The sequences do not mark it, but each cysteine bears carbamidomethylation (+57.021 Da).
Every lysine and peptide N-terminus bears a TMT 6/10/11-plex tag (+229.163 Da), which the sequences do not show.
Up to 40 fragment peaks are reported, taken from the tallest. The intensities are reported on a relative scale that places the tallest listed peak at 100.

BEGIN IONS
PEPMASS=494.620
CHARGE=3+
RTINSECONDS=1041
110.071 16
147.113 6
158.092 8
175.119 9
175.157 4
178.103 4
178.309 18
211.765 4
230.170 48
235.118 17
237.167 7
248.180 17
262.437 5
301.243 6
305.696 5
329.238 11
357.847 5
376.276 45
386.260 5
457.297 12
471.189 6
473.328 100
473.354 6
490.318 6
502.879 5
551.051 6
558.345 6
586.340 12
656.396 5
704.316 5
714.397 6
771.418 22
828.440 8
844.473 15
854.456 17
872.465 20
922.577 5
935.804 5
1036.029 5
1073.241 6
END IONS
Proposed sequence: VQEQGTHPK - 0.99
PTMs: only the fixed ones; Molecular formula: C59[13C]8H110N16[15N]2O19; Monoisotopic mass: 1480.8404 Da; Share of listed intensity explained: 71%; Protein match: Myosin-9 (Myh9, Q8VDD5); Organism: Mus musculus; Peptide ends: one end was not made by the enzyme
What each peak is: 110.071 imm(H), 230.170 intact tag, 235.118 int HP, 237.167 y2^2, 301.243 a1, 305.696 y3^2, 329.238 b1, 376.276 y1, 457.297 b2, 473.328 y2, 558.345 a3, 586.340 b3, 714.397 b4, 771.418 b5, 844.473 a6, 854.456 b6-H2O, 872.465 b6

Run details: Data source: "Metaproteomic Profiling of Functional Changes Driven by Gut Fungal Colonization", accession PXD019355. Biological source: Mus musculus. Sample details: material: jejunal tissue. The digest was prepared with trypsin. Data were collected with HCD fragmentation on Orbitrap Fusion Lumos.